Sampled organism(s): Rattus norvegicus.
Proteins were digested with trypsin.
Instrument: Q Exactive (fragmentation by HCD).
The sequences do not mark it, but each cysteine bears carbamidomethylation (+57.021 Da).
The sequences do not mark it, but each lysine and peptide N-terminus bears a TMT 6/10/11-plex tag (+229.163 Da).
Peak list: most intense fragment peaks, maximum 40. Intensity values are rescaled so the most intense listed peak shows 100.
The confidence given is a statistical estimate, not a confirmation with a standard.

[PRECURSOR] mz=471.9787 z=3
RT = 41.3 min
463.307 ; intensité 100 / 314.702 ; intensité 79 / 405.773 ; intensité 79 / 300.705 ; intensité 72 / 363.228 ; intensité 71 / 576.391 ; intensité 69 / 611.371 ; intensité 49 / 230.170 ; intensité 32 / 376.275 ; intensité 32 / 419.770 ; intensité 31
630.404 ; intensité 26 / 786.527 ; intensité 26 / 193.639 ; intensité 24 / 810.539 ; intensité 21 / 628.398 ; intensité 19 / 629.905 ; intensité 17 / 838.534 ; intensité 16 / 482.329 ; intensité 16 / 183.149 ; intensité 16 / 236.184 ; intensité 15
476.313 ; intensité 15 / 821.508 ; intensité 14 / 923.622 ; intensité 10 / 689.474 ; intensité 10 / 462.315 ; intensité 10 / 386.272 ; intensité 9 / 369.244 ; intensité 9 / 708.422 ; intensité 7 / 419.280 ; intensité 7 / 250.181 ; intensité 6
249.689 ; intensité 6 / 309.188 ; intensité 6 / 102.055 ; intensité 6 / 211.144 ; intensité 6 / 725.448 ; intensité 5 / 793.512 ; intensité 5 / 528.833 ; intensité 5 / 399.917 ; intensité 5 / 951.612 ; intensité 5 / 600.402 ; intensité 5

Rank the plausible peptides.
RLEPIISK (very high)

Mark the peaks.
102.055 → immonium E
183.149 → internal PI-28
193.639 → b1^2
211.144 → internal PI
230.170 → tag ion
250.181 → b2^2
314.702 → b3^2
363.228 → b4^2
376.275 → y1
386.272 → b1
419.770 → b5^2
463.307 → y2
476.313 → b6^2
482.329 → b2-17
576.391 → y3
600.402 → a3
611.371 → b3-17
628.398 → b3
689.474 → y4
708.422 → b4-17
725.448 → b4
786.527 → y5
810.539 → a5
821.508 → b5-17
838.534 → b5
923.622 → a6
951.612 → b6

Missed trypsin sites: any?
Missed after R1; count 1.

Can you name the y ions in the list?
y1, y2, y3, y4 and y5.

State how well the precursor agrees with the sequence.
By calculation the m/z is 471.9780, which means an error of +1.5 ppm.

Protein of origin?
Aldehyde oxidase 1 (Aox1, Q9Z0U5), residues 1104 to 1111.